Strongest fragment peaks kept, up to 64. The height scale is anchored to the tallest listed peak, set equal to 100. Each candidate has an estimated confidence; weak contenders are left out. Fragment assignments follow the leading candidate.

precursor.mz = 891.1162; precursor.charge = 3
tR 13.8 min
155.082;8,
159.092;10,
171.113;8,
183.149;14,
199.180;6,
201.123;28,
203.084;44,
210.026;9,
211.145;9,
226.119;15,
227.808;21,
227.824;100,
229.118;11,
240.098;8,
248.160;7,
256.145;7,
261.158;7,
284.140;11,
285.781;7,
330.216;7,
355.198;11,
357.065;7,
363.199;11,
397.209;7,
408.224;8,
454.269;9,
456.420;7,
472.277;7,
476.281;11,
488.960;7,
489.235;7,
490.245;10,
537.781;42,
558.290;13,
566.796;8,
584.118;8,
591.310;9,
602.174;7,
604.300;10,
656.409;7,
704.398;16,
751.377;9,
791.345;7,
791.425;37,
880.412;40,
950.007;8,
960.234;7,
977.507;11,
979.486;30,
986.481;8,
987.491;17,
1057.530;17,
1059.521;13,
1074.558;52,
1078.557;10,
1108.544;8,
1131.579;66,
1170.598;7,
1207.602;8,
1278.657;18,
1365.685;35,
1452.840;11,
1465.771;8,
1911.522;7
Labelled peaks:
| m/z | ion |
|---|---|
| 363.199 | y3 +STR |
| 476.281 | y4 +L |
| 591.310 | y5 +D |
| 704.398 | y6 +L |
| 791.425 | y7 +S |
| 977.507 | y8 +W |
| 1074.558 | y9 +P |
| 537.781 | y9++ |
| 1131.579 | y10 +G |
| 1278.657 | y11 +F |
| 1365.685 | y12 +S |
| 229.118 | b2 +EV |
| 880.412 | b9 |
| 979.486 | b10 +V |
| 1108.544 | b11 +E |
| 1207.602 | b12 +V |
| 1057.530 | y9-NH3 |
| 201.123 | a2 |
| 155.082 | PG internal |
| 226.119 | PGA internal |
| 256.145 | PW-CO internal |
| 284.140 | PW internal |
| 159.092 | imm(W) |
Candidate: EVPGAPSQNVEVVSFGPWSLDLSTR
P(correct): 0.98
Theoretical neutral mass: 2670.3289 Da | Precursor error: -0.8 ppm | Measured neutral mass: 2670.327 Da | Order not fixed by the main ion series: E1-V2, P3-N9, S23-R25
Likely also present: ATVTVIEDQGNLGSLLAGEEIFYTK [z=3] - y2 248.160, b5 472.277, y4 558.290, y8 986.481, y10 1170.598

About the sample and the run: Protein digestion was performed with trypsin. The mass spectrometer used for acquisition was Orbitrap Exploris 240.